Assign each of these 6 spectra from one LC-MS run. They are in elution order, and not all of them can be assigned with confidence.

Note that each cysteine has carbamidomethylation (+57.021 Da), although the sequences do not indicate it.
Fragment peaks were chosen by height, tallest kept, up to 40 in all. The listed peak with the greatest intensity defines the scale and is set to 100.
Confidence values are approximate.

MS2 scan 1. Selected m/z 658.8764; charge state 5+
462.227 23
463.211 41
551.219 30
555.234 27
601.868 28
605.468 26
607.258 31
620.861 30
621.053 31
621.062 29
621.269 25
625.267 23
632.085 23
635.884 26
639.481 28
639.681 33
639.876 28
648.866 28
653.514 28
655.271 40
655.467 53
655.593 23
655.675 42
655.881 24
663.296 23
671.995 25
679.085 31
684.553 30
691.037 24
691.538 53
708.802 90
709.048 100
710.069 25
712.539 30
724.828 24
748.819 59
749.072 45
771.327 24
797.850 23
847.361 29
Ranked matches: {"DGQGTAGGHGS[Phospho]GGGQRPGGGHGSGGGQGPGDGHGSGGGK": 0.20, "DGQGTAGGHGSGGGQRPGGGHGS[Phospho]GGGQGPGDGHGSGGGK": 0.20, "DGQGT[Phospho]AGGHGSGGGQRPGGGHGSGGGQGPGDGHGSGGGK": 0.15}
The doubt is over which residue is modified.
Ions assigned under the best match: y6 = 462.227; y11²⁺ = 463.211; prec-H2O⁵⁺ = 655.271; prec-NH3⁵⁺ = 655.467; y9 = 771.327

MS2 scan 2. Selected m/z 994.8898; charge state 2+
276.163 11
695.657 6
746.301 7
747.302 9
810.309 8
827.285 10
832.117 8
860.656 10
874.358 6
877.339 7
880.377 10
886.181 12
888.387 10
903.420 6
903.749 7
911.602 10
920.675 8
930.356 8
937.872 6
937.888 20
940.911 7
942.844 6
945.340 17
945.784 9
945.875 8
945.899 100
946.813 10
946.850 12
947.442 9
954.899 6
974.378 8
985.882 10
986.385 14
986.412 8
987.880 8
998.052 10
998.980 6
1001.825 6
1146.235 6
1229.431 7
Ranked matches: {"DTREEDGADAS[Phospho]EEDLTR": 0.80, "DTREEDGADASEEDLT[Phospho]R": 0.10}
The doubt is over which residue is modified.
Protein match: Glutamate-rich protein 1 (ERICH1, Q86X53); Organism: Homo sapiens
Ions assigned under the best match: y2 = 276.163; b6 = 746.301; b8 = 874.358; y16-H3PO4²⁺ = 888.387; prec-H3PO4²⁺ = 945.899; prec-H2O²⁺ = 985.882; prec-NH3²⁺ = 986.385

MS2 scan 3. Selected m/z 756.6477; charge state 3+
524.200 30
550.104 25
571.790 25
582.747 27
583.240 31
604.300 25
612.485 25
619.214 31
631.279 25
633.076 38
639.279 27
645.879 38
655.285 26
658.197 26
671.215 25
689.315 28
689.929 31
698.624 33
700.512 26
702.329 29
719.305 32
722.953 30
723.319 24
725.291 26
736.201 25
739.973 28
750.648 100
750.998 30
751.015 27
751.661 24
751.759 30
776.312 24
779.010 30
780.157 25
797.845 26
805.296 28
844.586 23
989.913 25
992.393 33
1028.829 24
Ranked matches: {"ESHGKPGEY[Phospho]VLSVY[Phospho]SDGQR": 0.45, "ESHGKPGEY[Phospho]VLSVYS[Phospho]DGQR": 0.05}
The doubt is over which residue is modified.
Ions assigned under the best match: b9-H2O²⁺ = 524.200; b10²⁺ = 582.747; b11²⁺ = 639.279; b13-H2O²⁺ = 723.319; prec-H2O³⁺ = 750.648; y6 = 805.296

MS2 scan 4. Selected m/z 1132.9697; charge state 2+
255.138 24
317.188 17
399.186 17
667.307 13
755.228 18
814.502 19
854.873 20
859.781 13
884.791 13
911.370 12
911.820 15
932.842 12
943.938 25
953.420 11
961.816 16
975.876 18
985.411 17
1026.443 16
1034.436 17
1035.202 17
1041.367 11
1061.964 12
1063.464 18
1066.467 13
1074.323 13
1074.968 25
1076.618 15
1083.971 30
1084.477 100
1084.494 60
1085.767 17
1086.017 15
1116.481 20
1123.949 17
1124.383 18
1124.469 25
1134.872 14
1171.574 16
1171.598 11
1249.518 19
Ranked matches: {"S[Phospho]LGGESSGGTT[Phospho]PVGSFHTEAAR": 0.15, "S[Phospho]LGGESSGGTTPVGSFHT[Phospho]EAAR": 0.10, "SLGGES[Phospho]SGGTT[Phospho]PVGSFHTEAAR": 0.05}
The doubt is over which residue is modified.
Ions assigned under the best match: y3 = 317.188; y6-NH3 = 667.307; y20-H3PO4²⁺ = 943.938; prec-H3PO4²⁺ = 1083.971; prec-H2O²⁺ = 1123.949; prec-NH3²⁺ = 1124.469; y11 = 1171.574; b14-H3PO4 = 1249.518

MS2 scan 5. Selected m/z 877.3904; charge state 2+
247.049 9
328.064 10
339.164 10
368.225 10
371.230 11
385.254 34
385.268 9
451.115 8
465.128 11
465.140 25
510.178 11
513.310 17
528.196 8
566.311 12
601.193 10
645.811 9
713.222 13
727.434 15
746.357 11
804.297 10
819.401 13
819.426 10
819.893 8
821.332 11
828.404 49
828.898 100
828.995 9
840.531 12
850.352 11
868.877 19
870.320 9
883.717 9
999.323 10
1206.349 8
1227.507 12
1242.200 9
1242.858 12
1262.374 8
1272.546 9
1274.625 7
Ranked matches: {"S[Phospho]PEACCELTLQPLR": 0.90}
Protein match: Uroporphyrinogen decarboxylase (UROD, P06132); Organism: Homo sapiens; Residues whose order the peaks leave open: S1-A4, C5-E7, T9-L10, P12-R14
Ions assigned: b2-H2O = 247.049; y3-NH3 = 368.225; y3 = 385.254; b4 = 465.140; y4 = 513.310; y6 = 727.434; prec-H3PO4²⁺ = 828.404; y7 = 840.531; prec-NH3²⁺ = 868.877

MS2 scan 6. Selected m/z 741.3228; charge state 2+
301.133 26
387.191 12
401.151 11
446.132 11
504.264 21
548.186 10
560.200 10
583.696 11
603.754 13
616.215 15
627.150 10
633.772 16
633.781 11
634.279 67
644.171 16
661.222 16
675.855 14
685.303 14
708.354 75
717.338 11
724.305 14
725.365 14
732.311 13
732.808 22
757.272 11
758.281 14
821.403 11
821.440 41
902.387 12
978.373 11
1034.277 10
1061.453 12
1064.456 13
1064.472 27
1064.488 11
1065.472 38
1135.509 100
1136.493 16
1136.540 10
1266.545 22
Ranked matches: {"NTMAY[Phospho]IGFVEEK": 0.99}
Protein match: PDZ and LIM domain protein 5 (PDLIM5, Q96HC4); Organism: Homo sapiens; Residues whose order the peaks leave open: N1-T2, G7-F8, V9-K12
Ions assigned: y3-H2O = 387.191; b4-NH3 = 401.151; y4 = 504.264; y10²⁺ = 633.781; b5-NH3 = 644.171; y6 = 708.354; prec-H2O²⁺ = 732.311; prec-NH3²⁺ = 732.808; b6-NH3 = 757.272; y7 = 821.440; b8 = 978.373; y8 = 1064.472; y9 = 1135.509; y10 = 1266.545

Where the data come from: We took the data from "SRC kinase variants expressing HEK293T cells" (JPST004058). Species of origin: Homo sapiens. Sample details: strain: HEK293T; material: cell lysate; extract: TiO2 phosphopeptide enrichment. Proteolytic enzyme: trypsin.